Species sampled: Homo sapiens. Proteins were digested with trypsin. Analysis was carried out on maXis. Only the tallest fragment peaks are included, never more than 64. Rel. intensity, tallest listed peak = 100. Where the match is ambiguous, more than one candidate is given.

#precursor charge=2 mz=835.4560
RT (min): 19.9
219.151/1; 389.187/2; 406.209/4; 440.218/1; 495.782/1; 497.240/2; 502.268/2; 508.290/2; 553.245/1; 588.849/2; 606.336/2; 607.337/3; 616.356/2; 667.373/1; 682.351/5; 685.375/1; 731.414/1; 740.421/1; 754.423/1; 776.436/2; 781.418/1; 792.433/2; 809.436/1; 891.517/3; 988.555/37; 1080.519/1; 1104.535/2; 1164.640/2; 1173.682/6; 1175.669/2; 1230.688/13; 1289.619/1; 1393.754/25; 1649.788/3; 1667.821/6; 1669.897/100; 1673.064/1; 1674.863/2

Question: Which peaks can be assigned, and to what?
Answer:
y4: 508.290
y7: 792.433
y8: 891.517
y9: 988.555
y10: 1173.682
y11: 1230.688
y12: 1393.754
b3: 440.218
b4: 497.240
b5: 682.351
y11-NH3^2: 607.337
prec: 1669.897
int YGK(+57.02): 406.209

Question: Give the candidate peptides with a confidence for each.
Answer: YIYGK(+57.02)PVQGVAYVR [90%]